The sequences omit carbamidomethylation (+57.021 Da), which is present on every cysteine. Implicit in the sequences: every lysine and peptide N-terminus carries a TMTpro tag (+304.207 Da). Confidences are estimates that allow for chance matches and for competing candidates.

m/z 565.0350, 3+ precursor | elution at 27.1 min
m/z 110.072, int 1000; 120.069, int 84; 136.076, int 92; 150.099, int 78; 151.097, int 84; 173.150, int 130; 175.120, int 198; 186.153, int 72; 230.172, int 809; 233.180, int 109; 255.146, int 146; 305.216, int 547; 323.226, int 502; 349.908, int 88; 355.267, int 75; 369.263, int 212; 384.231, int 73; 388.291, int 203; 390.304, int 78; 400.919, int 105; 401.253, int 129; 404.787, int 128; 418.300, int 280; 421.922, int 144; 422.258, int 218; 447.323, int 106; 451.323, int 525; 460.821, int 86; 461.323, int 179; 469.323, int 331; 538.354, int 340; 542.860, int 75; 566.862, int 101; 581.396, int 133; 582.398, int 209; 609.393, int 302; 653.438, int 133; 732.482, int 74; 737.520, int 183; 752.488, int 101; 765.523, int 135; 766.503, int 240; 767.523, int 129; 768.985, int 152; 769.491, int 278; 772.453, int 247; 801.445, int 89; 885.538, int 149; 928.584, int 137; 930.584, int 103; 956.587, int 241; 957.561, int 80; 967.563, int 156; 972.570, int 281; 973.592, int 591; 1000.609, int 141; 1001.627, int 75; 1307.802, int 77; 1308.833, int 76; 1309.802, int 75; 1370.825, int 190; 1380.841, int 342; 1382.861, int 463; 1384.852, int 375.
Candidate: KALYASK
Match confidence: 0.99
Monoisotopic mass: 1692.0756 Da; Intensity explained: 24%; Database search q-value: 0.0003; Protein: 6-phosphogluconate dehydrogenase, decarboxylating (Pgd, Q9DCD0); Location: 325-331; Organism: Mus musculus; Precursor neutral mass: 1692.083 Da; Order taken from the database: none
Peak labels:
  136.08 immonium Y
  305.22 whole tag
  369.26 b1++
  404.79 b2++
  451.32 y1
  461.32 b3++
  538.35 y2
  542.86 b4++
  609.39 y3
  737.52 b1
  772.45 y4
  885.54 y5
  956.59 y6

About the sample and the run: The sample was prepared from Mus musculus. Enzyme used for proteolysis: trypsin. Instrument of acquisition: Orbitrap Fusion Lumos.